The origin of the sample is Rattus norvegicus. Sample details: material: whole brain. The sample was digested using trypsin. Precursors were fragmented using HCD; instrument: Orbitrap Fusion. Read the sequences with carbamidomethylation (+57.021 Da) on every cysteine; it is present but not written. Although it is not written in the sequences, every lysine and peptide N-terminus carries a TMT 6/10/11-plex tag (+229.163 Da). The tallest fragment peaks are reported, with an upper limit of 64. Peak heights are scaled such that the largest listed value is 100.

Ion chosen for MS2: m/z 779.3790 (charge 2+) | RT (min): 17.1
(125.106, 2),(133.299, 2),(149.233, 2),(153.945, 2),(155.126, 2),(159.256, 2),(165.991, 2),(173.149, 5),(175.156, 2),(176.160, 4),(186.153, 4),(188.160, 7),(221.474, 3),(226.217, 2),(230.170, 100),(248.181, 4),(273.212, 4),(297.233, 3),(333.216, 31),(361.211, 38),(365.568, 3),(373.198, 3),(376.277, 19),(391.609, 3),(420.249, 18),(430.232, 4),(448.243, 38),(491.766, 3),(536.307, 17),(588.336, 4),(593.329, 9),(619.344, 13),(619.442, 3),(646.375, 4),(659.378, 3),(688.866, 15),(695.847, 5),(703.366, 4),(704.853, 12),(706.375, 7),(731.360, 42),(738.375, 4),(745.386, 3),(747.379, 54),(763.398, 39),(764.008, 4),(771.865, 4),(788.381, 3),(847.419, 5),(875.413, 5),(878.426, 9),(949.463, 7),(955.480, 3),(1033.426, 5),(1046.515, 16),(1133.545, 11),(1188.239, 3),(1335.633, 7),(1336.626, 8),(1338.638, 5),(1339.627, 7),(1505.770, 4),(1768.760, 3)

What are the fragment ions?
376.277 y1 | 536.307 y2 | 361.211 b1 | 448.243 b2 | 731.360 b5 | 788.381 b6 | 875.413 b7 | 619.344 y3-CH4SO | 706.375 y4-CH4SO | 763.398 y5-CH4SO | 878.426 y6-CH4SO | 949.463 y7-CH4SO | 1046.515 y8-CH4SO | 1133.545 y9-CH4SO | 430.232 b2-H2O | 333.216 a1 | 420.249 a2 | 703.366 a5 | 847.419 a7 | 747.379 p-CH4SO++ | 230.170 tag ion

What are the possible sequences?
  MSPADGSM(ox)CK (0.99)